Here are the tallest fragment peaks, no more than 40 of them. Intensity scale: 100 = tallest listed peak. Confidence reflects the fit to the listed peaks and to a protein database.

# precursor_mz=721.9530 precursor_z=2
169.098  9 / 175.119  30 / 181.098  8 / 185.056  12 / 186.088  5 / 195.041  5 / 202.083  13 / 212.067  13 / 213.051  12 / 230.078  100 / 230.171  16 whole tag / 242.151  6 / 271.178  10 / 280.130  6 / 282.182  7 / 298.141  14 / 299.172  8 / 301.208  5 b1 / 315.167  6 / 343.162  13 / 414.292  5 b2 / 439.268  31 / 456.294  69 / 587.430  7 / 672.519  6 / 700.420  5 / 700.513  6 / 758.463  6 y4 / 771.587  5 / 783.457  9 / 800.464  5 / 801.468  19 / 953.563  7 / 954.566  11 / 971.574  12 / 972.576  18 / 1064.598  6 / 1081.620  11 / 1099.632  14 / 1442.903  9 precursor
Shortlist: {"(tmt)-ALVATPGK(succ)K(tmt)": "35%", "(tmt)-ALGAASRALARR as its M+1 isotope": "35%"}
Precursor neutral mass: 1441.891 Da

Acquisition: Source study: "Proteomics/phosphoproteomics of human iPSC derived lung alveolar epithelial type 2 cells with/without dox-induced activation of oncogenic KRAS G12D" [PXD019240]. The sample analysed here came from Homo sapiens. The sample: strain: iPSC line with NKX2-1 GFP and SFTPC tdTomato reporters; material: iPSC-derived alveolar epithelial type 2 cells; genotype: doxycycline-inducible KRAS G12D in AAVS1; extract: whole proteome; tmt mix: doxycycline vs vehicle. Enzyme used for proteolysis: trypsin. The measurements were made on Q Exactive HF-X. Multiply charged fragments may be listed at their singly charged m/z, since the data were charge-deconvoluted.